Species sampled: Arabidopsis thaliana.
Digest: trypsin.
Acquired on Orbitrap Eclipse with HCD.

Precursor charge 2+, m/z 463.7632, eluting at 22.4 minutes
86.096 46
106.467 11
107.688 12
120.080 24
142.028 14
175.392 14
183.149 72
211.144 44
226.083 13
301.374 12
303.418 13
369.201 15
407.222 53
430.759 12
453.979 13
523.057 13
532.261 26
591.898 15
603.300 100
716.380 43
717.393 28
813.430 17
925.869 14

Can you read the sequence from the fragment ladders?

The uncharged mass of the precursor at m/z 463.7632 (2+) is 925.512 Da.

y ladder (C-terminus first), start = water + proton (19.018):
y? 369.201: +350.183 = unidentified residues
y? 532.261: +163.060 = Y
y? 603.300: +71.039 = A
y? 716.380: +113.080 = L/I
y? 813.430: +97.050 = P
From: last y ion; to: whole peptide (MH+); difference: 113.09 = L/I

Result: LPLAY[gap 350.183], incomplete where a mass is shown. Mass does not tell L from I, so L stands for either.

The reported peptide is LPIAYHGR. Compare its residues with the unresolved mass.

- HGR: calculated 350.181, observed 350.183
The peptide's calculated mass is 925.513 Da.

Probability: 99%
Fragment ions: y3 at 369.201, y4 at 532.261, y5 at 603.300, y6 at 716.380, y7 at 813.430, y7^2 at 407.222, b2 at 211.144, a2 at 183.149, L/I immonium at 86.096